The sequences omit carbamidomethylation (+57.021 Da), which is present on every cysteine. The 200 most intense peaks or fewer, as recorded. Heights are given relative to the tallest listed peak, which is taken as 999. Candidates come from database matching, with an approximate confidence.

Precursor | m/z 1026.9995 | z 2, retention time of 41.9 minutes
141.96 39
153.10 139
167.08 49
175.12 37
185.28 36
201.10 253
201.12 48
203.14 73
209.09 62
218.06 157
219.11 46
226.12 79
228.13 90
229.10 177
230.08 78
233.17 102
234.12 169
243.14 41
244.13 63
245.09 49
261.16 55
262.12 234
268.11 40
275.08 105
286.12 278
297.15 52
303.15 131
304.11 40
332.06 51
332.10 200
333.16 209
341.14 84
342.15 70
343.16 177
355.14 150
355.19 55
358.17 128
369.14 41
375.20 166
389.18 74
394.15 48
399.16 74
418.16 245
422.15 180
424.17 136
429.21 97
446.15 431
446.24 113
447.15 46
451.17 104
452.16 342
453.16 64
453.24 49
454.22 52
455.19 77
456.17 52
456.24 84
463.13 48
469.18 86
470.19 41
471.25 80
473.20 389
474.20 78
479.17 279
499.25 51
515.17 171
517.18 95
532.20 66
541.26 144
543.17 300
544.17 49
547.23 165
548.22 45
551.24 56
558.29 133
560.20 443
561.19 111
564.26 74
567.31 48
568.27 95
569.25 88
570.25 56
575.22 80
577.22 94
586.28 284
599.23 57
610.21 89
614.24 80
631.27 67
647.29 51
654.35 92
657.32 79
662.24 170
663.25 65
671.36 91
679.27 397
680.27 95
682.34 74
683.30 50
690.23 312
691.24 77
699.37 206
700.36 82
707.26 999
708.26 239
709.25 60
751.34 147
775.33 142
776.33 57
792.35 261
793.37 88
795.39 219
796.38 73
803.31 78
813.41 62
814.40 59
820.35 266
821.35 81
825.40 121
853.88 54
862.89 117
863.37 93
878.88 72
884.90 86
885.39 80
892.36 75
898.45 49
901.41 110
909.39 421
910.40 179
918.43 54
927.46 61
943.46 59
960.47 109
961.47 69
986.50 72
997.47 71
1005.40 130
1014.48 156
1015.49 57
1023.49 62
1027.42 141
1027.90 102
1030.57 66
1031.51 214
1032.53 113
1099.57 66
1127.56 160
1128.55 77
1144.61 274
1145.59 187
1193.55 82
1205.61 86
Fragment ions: 203.14 [y2], 226.12 [b2-H2O], 244.13 [b2], 286.12 [internal PMG], 333.16 [internal NFA], 341.14 [b3-NH3], 343.16 [internal NDI], 358.17 [b3], 375.20 [internal LNF], 422.15 [internal CNF], 446.15 [internal PMGC], 446.24 [y4-H2O], 447.15 [internal PMGC iso1], 455.19 [b4-H2O], 456.17 [b4-NH3], 471.25 [internal KNDI], 473.20 [b4], 479.17 [internal GCNF], 558.29 [a5], 560.20 [internal PMGCN], 568.27 [b5-H2O], 569.25 [b5-NH3], 570.25 [b5-NH3 iso1], 586.28 [b5], 682.34 [b6-NH3], 699.37 [b6], 707.26 [internal PMGCNF], 796.38 [b7-NH3], 813.41 [b7], 909.39 [y8], 910.40 [y8 iso1], 943.46 [b8-NH3], 960.47 [b8], 961.47 [b8 iso1], 1014.48 [b9-NH3], 1015.49 [b9-NH3 iso1], 1031.51 [b9], 1127.56 [b10-NH3], 1144.61 [b10]
Top hit: DKNDILNFAIPMGCNFIA, probability 0.99
Elemental formula: C91H141N23O27S2
Error: +1.7 ppm
Bond coverage: 10 of 17
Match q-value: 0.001
From protein: Pyruvate kinase (PF3D7_0626800, C6KTA4)
Residues: 209-226
Specificity: one end was not made by the enzyme
Residues the ladder does not order: D1-K2, P11-F16, I17-A18

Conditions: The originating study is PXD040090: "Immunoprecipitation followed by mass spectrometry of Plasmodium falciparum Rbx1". This sample is of Plasmodium falciparum 3D7 origin. Sample details: genotype: episomal PfRbx1-myc expression; treatment: Myc-Trap immunoprecipitation; extract: anti-Myc immunoprecipitate eluate. Proteolytic enzyme: trypsin. MS/MS on Q Exactive HF, fragmentation by HCD.